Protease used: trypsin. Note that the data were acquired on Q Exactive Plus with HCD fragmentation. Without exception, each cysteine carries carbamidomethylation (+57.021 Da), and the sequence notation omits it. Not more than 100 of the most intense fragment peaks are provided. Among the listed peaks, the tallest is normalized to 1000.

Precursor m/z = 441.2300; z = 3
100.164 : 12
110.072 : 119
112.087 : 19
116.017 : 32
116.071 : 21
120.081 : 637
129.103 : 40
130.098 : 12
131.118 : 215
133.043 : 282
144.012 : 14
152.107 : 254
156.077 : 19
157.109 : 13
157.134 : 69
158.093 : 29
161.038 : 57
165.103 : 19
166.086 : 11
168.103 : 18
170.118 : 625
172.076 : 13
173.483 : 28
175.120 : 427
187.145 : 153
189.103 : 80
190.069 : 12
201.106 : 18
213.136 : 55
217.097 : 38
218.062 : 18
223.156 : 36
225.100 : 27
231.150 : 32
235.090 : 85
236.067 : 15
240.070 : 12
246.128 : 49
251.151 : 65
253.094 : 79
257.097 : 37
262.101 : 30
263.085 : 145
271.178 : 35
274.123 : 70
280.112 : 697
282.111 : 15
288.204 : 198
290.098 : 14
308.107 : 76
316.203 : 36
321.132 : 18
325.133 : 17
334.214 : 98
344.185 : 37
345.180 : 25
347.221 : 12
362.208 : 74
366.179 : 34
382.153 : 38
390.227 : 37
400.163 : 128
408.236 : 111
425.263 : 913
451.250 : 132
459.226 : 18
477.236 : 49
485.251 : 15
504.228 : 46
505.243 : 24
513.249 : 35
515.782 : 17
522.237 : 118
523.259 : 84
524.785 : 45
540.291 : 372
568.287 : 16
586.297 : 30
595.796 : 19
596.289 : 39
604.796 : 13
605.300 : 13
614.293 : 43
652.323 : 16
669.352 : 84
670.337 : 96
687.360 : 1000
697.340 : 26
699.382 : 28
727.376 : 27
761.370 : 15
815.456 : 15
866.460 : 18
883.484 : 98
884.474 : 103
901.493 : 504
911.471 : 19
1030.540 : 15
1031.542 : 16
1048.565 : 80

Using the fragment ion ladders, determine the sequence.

Precursor m/z = 441.2300, charge = 3+, neutral mass = 1320.668 Da.

y ladder, starting at 19.018 for water plus a proton, read from the C-terminus:
y1 175.120: +156.102 = R
y2 288.204: +113.084 = L/I
y3 425.263: +137.059 = H
y4 540.291: +115.028 = D
y5 687.360: +147.069 = F
y ion 901.493: +214.133 = a gap that fits L/I + T (order open)
y ion 1048.565: +147.072 = F
Intact peptide (MH+) less the final y ion: 273.11 = a gap that fits C(+57.02) + L/I, or S + W (order open)

Putting the steps together: <gap 273.11>F<gap 214.133>FDHLR. This is not a full sequence. L stands for leucine or isoleucine, which have the same mass.

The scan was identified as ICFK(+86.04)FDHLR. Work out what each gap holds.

273.11 Da is IC(+57.02), whose residues add up to 273.115.
214.133 Da is K(+86.04), whose residues add up to 214.132.
Peptide mass: 1320.665 Da (calculated).

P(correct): 0.90
Assigned peaks:
ion	m/z
y5	687.360
y3	425.263
int CF-CO	280.112
immonium F	120.081
y6	901.493
y1	175.120
y4	540.291
immonium C(cam)	133.043
y2	288.204
y6^2+	451.250
int FDH	400.163
immonium H	110.072
int CFK(+86.04)	522.237
y3-NH3	408.236
y6-NH3	884.474
int FK(+86.04)-CO	334.214
y6-H2O	883.484
y5-NH3	670.337
y4-NH3	523.259
y5-H2O	669.352
y7	1048.565
int DH	253.094
int CF	308.107
int FK(+86.04)	362.208
b2	274.123
int HL	251.151
y3^2+	213.136
int K(+86.04)FD	477.236
a2	246.128
y7^2+	524.785
int K(+86.04)FDH	614.293
y8-NH3^2+	596.289
y5^2+	344.185
int HL-CO	223.156
int FDHL	513.249
y2-NH3	271.178
int DHL	366.179
y1-NH3	158.093
int DH-CO	225.100
y8-H2O^2+	595.796
immonium R-NH3	112.087
y7-H2O^2+	515.782
y7-NH3	1031.542
y8^2+ isotope	605.300
y1-H2O	157.109
y8^2+	604.796